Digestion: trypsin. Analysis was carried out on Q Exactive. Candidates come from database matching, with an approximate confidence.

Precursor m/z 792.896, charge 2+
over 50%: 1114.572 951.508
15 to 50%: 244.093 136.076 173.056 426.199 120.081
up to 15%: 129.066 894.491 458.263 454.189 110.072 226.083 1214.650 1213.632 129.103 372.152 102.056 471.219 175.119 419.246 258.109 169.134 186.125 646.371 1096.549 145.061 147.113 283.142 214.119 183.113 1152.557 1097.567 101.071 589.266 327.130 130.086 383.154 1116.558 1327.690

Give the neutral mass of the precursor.
A neutral mass of 1583.777 Da follows from (m/z − 1.00728) × 2.

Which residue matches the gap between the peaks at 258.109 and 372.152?
Observed 114.043, residue mass 114.043, matched to asparagine (N).

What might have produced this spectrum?
1) GAENVYGTFNILMR, near certain, 99%

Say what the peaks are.
a2 101.071
Imm-E 102.056
Imm-F 120.081
b2 129.066
Imm-Y 136.076
y1 175.119
NV-CO internal 186.125
NV internal 214.119
EN-H2O internal 226.083
EN internal 244.093
b3 258.109
b4 372.152
y3 419.246
b5-NH3 454.189
b5 471.219
y5 646.371
y7 894.491
y8 951.508
y9 1114.572
y10 1213.632
y11 1327.690

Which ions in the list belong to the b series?
b2, b3, b4 and b5.

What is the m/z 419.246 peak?
At m/z 419.246 the ion is y3, which denotes the last 3 residues (LMR), charge 1+.

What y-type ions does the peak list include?
y1, y3, y5, y7, y8, y9, y10 and y11.

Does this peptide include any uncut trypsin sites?
No missed cleavages.